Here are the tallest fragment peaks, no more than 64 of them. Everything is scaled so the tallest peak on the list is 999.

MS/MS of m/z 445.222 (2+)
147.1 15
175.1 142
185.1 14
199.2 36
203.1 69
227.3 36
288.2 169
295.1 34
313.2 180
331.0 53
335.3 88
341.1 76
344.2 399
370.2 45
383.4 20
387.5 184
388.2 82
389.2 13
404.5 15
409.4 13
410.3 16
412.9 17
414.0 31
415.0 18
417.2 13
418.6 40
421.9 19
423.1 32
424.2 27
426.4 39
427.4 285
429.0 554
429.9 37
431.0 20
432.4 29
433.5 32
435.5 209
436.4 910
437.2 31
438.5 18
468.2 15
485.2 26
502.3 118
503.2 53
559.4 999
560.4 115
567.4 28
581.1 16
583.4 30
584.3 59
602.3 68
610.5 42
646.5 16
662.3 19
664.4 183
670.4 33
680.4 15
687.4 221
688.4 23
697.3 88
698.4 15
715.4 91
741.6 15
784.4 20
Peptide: DSQGDVIR (confidence 99%)
Modifications: none
Molecular formula: C35H60N12O15
Explained intensity: 64%
Protein: Alpha-amylase (CD630_08860, Q18A77)
Species: Clostridioides difficile
Peak identities: a2 or y1 175.1, b2 203.1, y2 288.2, b3-H2O 313.2, b3 331.0, y6-H2O 2+ 335.3, y6 2+ 344.2, y3 or y7 2+ 387.5, precursor-H2O 2+ 436.4, y4 502.3, b5 503.2, y5 559.4, y5 isotope 560.4, b6-H2O 584.3, b6 602.3, y6-NH3 670.4, y6 687.4, y6 isotope 688.4, b7-H2O 697.3, b7 715.4

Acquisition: In terms of species, the sample is from Clostridioides difficile 630. The sample: strain: 630Δerm; material: cells; extract: cytosolic protein fraction; medium: brain heart infusion (BHI) complex medium; time: early stationary phase; internal standard: 15N-labelled cells grown on 15N-CDCM. The digestion used trypsin. How were the spectra acquired? On LTQ Orbitrap Velos, using CID. Low-resolution MS/MS; allow 0.5 m/z on fragment masses.